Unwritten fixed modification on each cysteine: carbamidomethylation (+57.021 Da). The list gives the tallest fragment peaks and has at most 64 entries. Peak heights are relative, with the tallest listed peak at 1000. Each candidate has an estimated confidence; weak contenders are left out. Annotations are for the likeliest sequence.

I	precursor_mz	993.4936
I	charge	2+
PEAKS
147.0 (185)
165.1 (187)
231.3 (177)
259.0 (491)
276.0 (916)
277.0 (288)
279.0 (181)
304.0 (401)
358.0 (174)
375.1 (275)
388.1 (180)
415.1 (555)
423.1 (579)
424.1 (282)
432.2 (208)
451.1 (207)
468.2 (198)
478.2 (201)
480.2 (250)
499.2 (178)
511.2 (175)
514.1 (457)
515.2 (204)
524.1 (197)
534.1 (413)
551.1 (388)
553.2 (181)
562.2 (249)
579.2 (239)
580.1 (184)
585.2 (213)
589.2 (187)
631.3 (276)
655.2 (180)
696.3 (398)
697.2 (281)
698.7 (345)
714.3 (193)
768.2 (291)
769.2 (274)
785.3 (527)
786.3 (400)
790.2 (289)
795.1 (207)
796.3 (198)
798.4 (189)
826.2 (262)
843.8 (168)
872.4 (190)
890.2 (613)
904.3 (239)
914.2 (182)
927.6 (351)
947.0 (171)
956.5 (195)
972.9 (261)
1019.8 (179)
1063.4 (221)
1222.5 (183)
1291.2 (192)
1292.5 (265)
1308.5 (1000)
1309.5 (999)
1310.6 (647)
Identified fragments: y1 = 147.0 | a3 = 276.0 | b3 = 304.0 | b4-NH3 = 415.1 | b4 = 432.2 | y4 = 524.1 | a5 = 551.1 | b5-NH3 = 562.2 | b5 = 579.2 | y6 = 696.3 | y7 = 795.1 | y13 = 1308.5 | y13 13C = 1309.5
Proposed peptide: GVFQFVPGNGSTVGDFMVK (very strong)
Elemental formula: C91H136N22O26S | Theoretical neutral mass: 1984.9717 Da | Cleavages seen: 8 of 18 | Protein match: L-glutamate gamma-semialdehyde dehydrogenase (Tery_3446, Q10YY5) | Taxon: Trichodesmium erythraeum | Observed mass: 1984.973 Da

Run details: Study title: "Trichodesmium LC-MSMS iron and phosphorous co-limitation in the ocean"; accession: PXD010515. The material is from Trichodesmium erythraeum IMS101. Conditions of this sample: strain: IMS101. Proteolysis was carried out with trypsin. Spectrometer: Orbitrap Fusion. Low-resolution MS/MS; allow 0.5 m/z on fragment masses.